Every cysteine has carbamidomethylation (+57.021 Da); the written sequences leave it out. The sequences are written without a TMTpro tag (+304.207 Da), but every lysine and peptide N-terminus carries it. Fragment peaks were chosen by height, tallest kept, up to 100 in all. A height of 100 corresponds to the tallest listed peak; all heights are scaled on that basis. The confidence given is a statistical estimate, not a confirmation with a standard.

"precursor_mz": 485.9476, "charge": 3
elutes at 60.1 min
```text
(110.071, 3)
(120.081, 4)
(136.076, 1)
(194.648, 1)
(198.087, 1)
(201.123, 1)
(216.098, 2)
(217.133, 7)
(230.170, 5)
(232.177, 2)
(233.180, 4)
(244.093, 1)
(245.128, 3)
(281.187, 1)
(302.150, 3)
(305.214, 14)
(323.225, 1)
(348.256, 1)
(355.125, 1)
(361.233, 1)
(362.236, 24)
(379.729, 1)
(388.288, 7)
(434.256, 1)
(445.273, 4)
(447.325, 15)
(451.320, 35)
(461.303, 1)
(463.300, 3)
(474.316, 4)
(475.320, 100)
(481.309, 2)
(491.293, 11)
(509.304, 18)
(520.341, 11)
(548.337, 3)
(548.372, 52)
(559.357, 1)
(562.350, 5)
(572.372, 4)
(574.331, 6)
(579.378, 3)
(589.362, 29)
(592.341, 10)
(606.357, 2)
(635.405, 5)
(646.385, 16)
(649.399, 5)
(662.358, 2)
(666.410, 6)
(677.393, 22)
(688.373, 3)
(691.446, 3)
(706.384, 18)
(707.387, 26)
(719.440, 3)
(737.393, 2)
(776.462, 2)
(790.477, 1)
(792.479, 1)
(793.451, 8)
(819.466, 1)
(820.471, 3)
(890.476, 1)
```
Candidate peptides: {"GLPFGCS[Dehydrated]K": "very likely"}
Modified residues: dehydration on S7; Chemical formula: C54[13C]14H108N12[15N]4O16S; Calculated monoisotopic mass: 1454.8201 Da; Precursor error: +0.6 ppm; Neutral mass: 1454.821 Da; Stretches of unproven order: none
Ion assignments:
- 120.081: immonium F
- 302.150: internal-PFG
- 305.214: tag ion
- 362.236: b1
- 447.325: a2
- 451.320: y1
- 475.320: b2
- 520.341: y2
- 572.372: b3
- 662.358: y3-H2O
- 691.446: a4
- 719.440: b4
- 737.393: y4
- 776.462: b5

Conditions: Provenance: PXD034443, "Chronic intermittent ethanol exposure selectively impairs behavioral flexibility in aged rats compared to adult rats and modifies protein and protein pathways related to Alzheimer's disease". The origin of the sample is Rattus norvegicus. Sample conditions: material: hippocampus; time: aged (70 weeks old at start); tmt mix: ethanol gavage and water gavage rats; fraction: 18. Peptides were generated by digestion with trypsin. MS/MS acquired on Q Exactive HF.